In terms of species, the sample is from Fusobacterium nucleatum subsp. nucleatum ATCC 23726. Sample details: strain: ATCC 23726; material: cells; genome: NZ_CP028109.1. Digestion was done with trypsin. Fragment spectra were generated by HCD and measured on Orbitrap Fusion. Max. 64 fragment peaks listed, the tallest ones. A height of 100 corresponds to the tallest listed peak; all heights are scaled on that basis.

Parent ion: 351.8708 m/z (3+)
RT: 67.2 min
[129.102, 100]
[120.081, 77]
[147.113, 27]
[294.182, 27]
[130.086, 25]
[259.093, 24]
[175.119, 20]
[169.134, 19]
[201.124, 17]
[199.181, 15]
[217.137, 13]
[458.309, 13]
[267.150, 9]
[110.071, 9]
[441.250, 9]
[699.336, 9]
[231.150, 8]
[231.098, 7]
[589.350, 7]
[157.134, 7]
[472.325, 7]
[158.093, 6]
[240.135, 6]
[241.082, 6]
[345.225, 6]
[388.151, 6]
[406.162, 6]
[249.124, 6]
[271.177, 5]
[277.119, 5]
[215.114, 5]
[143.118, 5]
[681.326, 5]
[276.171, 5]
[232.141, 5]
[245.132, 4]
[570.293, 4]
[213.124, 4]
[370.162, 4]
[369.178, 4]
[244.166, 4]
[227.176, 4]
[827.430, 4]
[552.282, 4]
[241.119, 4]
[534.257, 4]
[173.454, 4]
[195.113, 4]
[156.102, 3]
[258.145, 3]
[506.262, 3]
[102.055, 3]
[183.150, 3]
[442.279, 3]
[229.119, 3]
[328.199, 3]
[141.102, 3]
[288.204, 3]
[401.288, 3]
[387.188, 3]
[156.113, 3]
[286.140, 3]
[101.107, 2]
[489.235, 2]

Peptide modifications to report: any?
Nope.

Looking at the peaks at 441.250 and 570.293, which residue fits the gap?
The difference is 129.043, which corresponds to glutamate (E), residue mass 129.043.

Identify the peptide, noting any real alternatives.
LIKEEFFK (99%)

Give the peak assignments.
- 129.102: y1-H2O
- 120.081: Imm-F
- 147.113: y1
- 294.182: y2
- 130.086: y1-NH3
- 169.134: b3-H2O++
- 199.181: a2
- 441.250: y3
- 699.336: y5
- 388.151: int(EEF-H2O)
- 406.162: int(EEF)
- 681.326: y5-H2O
- 276.171: y2-H2O
- 570.293: y4
- 369.178: int(KEE-H2O)
- 227.176: b2
- 827.430: y6
- 552.282: y4-H2O
- 534.257: int(KEEF)
- 102.055: Imm-E
- 387.188: int(KEE)
- 101.107: Imm-K

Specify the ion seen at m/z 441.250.
m/z 441.250 = y3; the last 3 residues (FFK), charge 1+.

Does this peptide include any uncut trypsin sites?
1; cleavage was missed after K3.